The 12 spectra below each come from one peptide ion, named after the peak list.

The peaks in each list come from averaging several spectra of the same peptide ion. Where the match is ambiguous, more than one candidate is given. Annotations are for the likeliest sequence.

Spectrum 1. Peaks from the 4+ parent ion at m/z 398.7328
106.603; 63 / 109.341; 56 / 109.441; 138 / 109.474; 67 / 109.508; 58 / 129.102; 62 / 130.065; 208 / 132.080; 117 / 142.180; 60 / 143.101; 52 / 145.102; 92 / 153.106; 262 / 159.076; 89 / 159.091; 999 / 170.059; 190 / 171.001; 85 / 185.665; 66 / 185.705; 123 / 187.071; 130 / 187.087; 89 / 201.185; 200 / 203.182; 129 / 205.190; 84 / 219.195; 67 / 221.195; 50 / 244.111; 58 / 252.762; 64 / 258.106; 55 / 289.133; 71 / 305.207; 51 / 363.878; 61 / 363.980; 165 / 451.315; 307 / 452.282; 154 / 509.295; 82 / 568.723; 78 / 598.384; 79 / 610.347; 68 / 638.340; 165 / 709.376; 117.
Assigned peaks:
- y1, 451.315
- y2, 598.384
- b1, 452.282
- b2, 509.295
- b3, 638.340
- b4, 709.376
- a3, 610.347
- internal-GEA, 258.106
- immonium W, 159.091
- cleaved tag, 305.207
Shortlist: {"(+304.21)-FGEAVWFK(+304.21)": "99%"}
Theoretical neutral mass: 1590.9020 Da; Order not fixed by the main ion series: V5-W6

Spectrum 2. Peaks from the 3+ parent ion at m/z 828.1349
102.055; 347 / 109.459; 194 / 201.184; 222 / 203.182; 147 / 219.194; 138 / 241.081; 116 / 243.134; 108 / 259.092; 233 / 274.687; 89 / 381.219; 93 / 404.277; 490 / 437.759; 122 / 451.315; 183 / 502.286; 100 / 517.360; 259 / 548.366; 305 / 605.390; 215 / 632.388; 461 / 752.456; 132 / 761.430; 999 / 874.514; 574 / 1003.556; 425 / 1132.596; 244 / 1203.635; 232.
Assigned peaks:
- y1, 451.315
- y2, 548.366
- y2(2+), 274.687
- y3, 605.390
- y4, 752.456
- b1, 404.277
- b2, 517.360
- b3, 632.388
- b4, 761.430
- b5, 874.514
- b6, 1003.556
- b7, 1132.596
- b8, 1203.635
- internal-EE-H2O, 241.081
- internal-EL, 243.134
- internal-EE, 259.092
- immonium E, 102.055
Shortlist: {"(+304.21)-VLDELEEALLVSDFGPK(+304.21)": "99%"}
Theoretical neutral mass: 2481.3828 Da; Source protein: Cell division protein FtsY homolog, chloroplastic (CPFTSY, O80842); Position in protein: 96-112; Order not fixed by the main ion series: L9-D13

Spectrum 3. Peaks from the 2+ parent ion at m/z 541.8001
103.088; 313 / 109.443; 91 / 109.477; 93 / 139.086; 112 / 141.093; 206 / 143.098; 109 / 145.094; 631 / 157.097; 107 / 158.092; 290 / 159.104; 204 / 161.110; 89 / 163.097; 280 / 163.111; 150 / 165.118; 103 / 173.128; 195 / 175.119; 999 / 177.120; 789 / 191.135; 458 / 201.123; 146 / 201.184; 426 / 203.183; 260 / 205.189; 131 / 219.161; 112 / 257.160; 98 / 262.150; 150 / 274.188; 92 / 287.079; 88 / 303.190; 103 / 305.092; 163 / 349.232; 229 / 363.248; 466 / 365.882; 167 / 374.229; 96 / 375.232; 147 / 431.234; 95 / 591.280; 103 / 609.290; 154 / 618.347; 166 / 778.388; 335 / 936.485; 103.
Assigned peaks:
- y1, 175.119
- y2, 274.188
- y3, 375.232
- y6, 618.347
- b3, 609.290
- y1-NH3, 158.092
- y2-NH3, 257.160
- b3-H2O, 591.280
Shortlist: {"(+304.21)-C(+57.02)GSVTVR": "99%"}
Theoretical neutral mass: 1081.5857 Da; Order not fixed by the main ion series: G2-S3

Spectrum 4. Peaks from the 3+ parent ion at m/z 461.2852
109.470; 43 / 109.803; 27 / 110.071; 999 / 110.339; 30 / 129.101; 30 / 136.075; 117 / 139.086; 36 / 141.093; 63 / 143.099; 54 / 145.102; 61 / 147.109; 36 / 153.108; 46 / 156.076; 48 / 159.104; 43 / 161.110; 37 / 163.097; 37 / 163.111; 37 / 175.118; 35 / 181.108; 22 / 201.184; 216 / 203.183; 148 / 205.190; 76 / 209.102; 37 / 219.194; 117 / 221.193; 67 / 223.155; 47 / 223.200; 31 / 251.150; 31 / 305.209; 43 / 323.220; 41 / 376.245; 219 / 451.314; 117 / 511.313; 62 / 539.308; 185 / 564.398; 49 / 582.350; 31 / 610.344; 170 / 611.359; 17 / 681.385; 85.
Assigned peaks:
- y1, 451.314
- y2, 564.398
- b1, 376.245
- b2, 539.308
- b3, 610.344
- b4, 681.385
- a2, 511.313
- a3, 582.350
- internal-AH-CO, 181.108
- internal-AH, 209.102
- internal-HL-CO, 223.155
- internal-HL, 251.150
- immonium H, 110.071
- immonium Y, 136.075
- cleaved tag, 305.209
Shortlist: {"(+304.21)-AYAAHLK(+304.21)": "99%"}
Theoretical neutral mass: 1380.8339 Da; Source protein: Small ribosomal subunit protein eS19x (RPS19C, Q9FNP8); Position in protein: 18-24; Order not fixed by the main ion series: none

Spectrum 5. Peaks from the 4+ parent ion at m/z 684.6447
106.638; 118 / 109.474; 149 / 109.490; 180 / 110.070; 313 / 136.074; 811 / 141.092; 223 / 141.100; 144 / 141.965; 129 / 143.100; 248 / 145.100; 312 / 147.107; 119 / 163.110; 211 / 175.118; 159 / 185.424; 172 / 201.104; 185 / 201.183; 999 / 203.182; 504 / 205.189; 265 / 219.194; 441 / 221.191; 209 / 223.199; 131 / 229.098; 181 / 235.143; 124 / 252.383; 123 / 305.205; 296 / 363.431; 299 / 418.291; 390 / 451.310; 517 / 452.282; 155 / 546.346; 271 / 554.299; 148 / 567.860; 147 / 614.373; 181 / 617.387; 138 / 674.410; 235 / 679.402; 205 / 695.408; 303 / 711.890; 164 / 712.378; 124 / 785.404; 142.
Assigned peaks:
- y1, 451.310
- y2, 614.373
- b1, 418.291
- b2, 546.346
- b3, 617.387
- b4, 674.410
- b8(2+), 695.408
- immonium Y, 136.074
- cleaved tag, 305.205
Shortlist: {"(+304.21)-IQAGPADK(+304.21)PMIYVEYK(+304.21)": "90%"}
Theoretical neutral mass: 2734.5496 Da; Source protein: Heat shock 70 kDa protein 1 (HSP70-1, P22953); Position in protein: 97-112; Order not fixed by the main ion series: P5-K8, P9-E14

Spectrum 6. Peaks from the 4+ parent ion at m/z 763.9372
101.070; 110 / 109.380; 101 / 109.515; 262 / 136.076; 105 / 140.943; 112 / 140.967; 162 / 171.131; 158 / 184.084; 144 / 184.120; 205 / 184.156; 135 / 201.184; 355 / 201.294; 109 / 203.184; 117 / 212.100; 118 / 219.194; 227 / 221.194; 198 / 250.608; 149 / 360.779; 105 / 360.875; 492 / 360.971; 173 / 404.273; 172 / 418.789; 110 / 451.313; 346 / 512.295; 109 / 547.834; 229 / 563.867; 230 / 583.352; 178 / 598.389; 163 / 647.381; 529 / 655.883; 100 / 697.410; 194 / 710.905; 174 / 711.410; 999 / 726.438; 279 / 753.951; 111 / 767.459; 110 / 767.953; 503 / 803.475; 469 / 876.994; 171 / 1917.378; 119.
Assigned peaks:
- y1, 451.313
- y2, 598.389
- y4, 726.438
- b1, 404.273
- b2(2+), 418.789
- b4(2+), 547.834
- b5(2+), 583.352
- b6(2+), 647.381
- b7(2+), 711.410
- b8(2+), 767.953
- b9(2+), 803.475
- b10(2+), 876.994
- immonium Q, 101.070
Shortlist: {"(+304.21)-VK(+304.21)EEAQQLAM(+15.99)VFQTVGAFK(+304.21)": "99%"}
Theoretical neutral mass: 3051.7195 Da; Source protein: Large ribosomal subunit protein bL9c (RPL9, P25864); Position in protein: 110-128; Order not fixed by the main ion series: V11-V15, G16-A17

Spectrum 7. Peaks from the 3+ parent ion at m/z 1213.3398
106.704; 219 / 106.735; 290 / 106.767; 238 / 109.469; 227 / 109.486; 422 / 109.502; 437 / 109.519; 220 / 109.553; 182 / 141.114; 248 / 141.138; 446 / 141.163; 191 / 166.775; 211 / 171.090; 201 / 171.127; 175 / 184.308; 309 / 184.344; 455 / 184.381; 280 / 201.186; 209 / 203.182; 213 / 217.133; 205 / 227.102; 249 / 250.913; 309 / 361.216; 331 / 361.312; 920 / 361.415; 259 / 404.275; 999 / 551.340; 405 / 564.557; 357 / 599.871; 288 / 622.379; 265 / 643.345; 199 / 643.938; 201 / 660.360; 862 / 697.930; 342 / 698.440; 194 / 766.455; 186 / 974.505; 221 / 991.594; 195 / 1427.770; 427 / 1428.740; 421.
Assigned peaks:
- y6, 660.360
- y9, 974.505
- y13, 1427.770
- b1, 404.275
- b2, 551.340
- b3, 622.379
- b5, 766.455
- b6(2+), 599.871
- b8(2+), 697.930
- y6-NH3, 643.345
- b8(2+)+i, 698.440
Shortlist: {"(+304.21)-VFASGK(+304.21)PVPFTAESLAPEVQNSIPSSLTR": "90%"}
Theoretical neutral mass: 3636.9977 Da; Source protein: Glycine dehydrogenase (decarboxylating) 1, mitochondrial (GLDP1, Q94B78); Position in protein: 507-535; Order not fixed by the main ion series: S4-G5, P7-V8, P9-A16, P17-Q20, N21-I23, P24-R29

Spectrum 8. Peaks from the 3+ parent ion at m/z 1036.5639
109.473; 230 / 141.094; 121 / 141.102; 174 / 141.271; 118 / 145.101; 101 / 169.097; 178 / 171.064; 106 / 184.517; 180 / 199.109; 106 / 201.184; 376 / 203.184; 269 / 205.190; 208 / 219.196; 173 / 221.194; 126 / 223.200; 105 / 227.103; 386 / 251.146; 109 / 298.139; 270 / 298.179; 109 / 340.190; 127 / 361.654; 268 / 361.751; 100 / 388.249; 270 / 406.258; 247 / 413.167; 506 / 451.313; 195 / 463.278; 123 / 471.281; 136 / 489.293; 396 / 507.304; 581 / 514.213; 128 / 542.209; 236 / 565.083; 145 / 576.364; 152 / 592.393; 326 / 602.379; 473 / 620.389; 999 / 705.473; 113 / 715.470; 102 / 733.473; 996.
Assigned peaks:
- y1, 451.313
- b1, 406.258
- b2, 507.304
- b3, 620.389
- b4, 733.473
- b2-H2O, 489.293
- b3-H2O, 602.379
- a3, 592.393
- a4, 705.473
- internal-PA-CO, 141.102
- internal-PA, 169.097
- internal-PE-CO, 199.109
- internal-PE, 227.103
- internal-PAE, 298.139
- internal-PEI, 340.190
- internal-PAED, 413.167
- internal-PAEDE, 542.209
Shortlist: {"(+304.21)-TTILPAEDEMPEIMDSFK(+304.21)K(+304.21)": "90%"}
Theoretical neutral mass: 3106.6698 Da; Source protein: Glutamate--glyoxylate aminotransferase 1 (GGAT1, Q9LR30); Position in protein: 445-463; Order not fixed by the main ion series: P5-K18

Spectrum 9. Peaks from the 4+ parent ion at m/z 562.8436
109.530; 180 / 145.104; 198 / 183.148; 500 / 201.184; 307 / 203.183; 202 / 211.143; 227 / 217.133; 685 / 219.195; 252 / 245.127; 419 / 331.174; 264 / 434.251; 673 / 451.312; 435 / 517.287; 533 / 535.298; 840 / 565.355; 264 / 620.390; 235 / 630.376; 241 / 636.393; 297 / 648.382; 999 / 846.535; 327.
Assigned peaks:
- y1, 451.312
- y2, 565.355
- y3, 636.393
- y5, 846.535
- b1, 434.251
- b2, 535.298
- b3, 648.382
- b2-H2O, 517.287
- b3-H2O, 630.376
- a3, 620.390
- internal-LP-CO, 183.148
- internal-LP, 211.143
- internal-PF-CO, 217.133
- internal-PF, 245.127
Shortlist: {"(+304.21)-ETLIAGGPFVLPLANK(+304.21)": "90%"}
Theoretical neutral mass: 2247.3452 Da; Source protein: 1-deoxy-D-xylulose 5-phosphate reductoisomerase, chloroplastic (DXR, Q9XFS9); Position in protein: 205-220; Order not fixed by the main ion series: I4-L11, P12-L13

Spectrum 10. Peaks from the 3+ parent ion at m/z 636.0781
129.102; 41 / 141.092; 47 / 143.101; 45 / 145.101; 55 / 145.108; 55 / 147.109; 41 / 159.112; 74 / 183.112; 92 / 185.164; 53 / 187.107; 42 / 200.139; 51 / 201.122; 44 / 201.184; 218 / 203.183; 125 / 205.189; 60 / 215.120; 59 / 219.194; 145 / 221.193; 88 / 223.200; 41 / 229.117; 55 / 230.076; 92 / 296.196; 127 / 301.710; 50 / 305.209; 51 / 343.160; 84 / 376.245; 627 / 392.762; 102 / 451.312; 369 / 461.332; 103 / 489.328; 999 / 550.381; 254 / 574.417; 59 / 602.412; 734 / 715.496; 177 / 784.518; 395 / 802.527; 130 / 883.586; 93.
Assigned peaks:
- y1, 451.312
- y2, 550.381
- b1, 376.245
- b2, 489.328
- b3, 602.412
- b4, 715.496
- b5, 802.527
- b5-H2O, 784.518
- b6-H2O, 883.586
- a2, 461.332
- a3, 574.417
- internal-SV-CO, 159.112
- internal-IS-H2O, 183.112
- internal-SV, 187.107
- internal-IS, 201.122
- internal-ID, 229.117
- internal-DN, 230.076
- internal-IDN, 343.160
- cleaved tag, 305.209
Shortlist: {"(+304.21)-AIIISVIDNLVK(+304.21)": "99%"}
Theoretical neutral mass: 1905.2124 Da; Source protein: Probable N-acetyl-gamma-glutamyl-phosphate reductase, chloroplastic (At2g19940, Q93Z70); Position in protein: 361-372; Order not fixed by the main ion series: V6-L10

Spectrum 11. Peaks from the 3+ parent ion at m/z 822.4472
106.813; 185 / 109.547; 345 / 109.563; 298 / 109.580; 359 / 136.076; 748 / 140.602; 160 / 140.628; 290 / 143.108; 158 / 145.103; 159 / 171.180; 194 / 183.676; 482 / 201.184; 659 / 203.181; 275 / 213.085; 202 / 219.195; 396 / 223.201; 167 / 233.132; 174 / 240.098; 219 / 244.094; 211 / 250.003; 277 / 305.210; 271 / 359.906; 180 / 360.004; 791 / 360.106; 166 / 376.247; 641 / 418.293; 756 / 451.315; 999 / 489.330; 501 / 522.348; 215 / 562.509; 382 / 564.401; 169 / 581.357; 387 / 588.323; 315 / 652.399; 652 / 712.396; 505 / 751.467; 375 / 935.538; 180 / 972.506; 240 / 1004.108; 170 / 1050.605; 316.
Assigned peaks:
- y1, 451.315
- y2, 522.348
- b1, 418.293
- b2, 489.330
- b3, 652.399
- b4, 751.467
- b7, 1050.605
- immonium Y, 136.076
- cleaved tag, 305.210
Shortlist: {"(+304.21)-LAYVALDYEQ(+0.98)ELETAK(+304.21)": "90%"}
Theoretical neutral mass: 2464.3198 Da; Source protein: Actin-7 (ACT7, P53492); Position in protein: 218-233; Order not fixed by the main ion series: A5-D7, Y8-T14

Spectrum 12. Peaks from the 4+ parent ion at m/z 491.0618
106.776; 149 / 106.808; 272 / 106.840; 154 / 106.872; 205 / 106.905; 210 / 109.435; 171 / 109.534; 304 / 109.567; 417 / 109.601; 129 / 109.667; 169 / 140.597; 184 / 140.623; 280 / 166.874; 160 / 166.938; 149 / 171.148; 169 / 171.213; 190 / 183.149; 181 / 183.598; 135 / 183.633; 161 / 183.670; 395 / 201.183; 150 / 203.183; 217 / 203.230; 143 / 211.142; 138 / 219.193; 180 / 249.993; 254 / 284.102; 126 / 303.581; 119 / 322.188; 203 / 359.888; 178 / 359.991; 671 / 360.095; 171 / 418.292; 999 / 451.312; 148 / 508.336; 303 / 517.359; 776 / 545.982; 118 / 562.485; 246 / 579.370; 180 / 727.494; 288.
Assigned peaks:
- y1, 451.312
- y2, 508.336
- y3, 579.370
- b1, 418.292
- b2, 517.359
- b4, 727.494
Shortlist: {"(+304.21)-LVPLLTEAGAIAGK(+304.21)": "90%"}
Theoretical neutral mass: 1960.2182 Da; Source protein: Glutaredoxin-C2 (GRXC2, Q9FNE2); Position in protein: 92-105; Order not fixed by the main ion series: P3-L4, L5-I11

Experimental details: Material from Arabidopsis thaliana was analysed. Tandem mass spectra were obtained by HCD.